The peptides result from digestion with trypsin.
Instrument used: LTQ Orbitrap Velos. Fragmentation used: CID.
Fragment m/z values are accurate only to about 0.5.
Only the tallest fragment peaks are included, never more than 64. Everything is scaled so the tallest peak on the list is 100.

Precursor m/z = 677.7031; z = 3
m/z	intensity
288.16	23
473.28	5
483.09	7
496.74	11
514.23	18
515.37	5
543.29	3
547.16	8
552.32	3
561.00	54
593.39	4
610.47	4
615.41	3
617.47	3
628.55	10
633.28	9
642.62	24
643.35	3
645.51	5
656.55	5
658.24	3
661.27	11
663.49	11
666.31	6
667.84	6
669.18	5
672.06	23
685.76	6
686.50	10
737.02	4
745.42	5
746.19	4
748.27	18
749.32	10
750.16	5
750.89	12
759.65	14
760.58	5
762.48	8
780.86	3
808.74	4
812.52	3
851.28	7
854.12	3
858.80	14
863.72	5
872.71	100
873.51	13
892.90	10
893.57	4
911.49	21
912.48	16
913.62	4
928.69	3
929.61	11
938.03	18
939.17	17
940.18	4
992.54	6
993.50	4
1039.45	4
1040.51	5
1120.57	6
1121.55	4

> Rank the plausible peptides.
(+229.16)-RTLATGYQYSFPELR (prob. 99%)

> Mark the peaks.
288.16: y(2) | 496.74: b(7) 2+ | 514.23: y(4) | 515.37: y(4) isotope | 561.00: b(8) 2+ | 633.28: b(9)-H2O 2+ | 642.62: b(9) 2+ | 661.27: y(5) | 685.76: b(10) 2+ | 748.27: y(6) | 749.32: y(6) isotope | 750.89: b(11)-NH3 2+ or b(11)-H2O 2+ | 759.65: b(11) 2+ | 812.52: b(6)-NH3 | 872.71: b(13) 2+ | 911.49: y(7) | 992.54: b(7) | 993.50: b(7) isotope | 1039.45: y(8) | 1120.57: b(8) | 1121.55: b(8) isotope

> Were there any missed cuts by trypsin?
n = 1; after R1.

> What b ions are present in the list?
b7, b8, b9, b10, b11 and b13.

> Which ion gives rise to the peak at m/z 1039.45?
The identity of the m/z 1039.45 peak is y(8): the last 8 residues (QYSFPELR), charge 1+.

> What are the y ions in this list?
y2, y4, y5, y6, y7 and y8.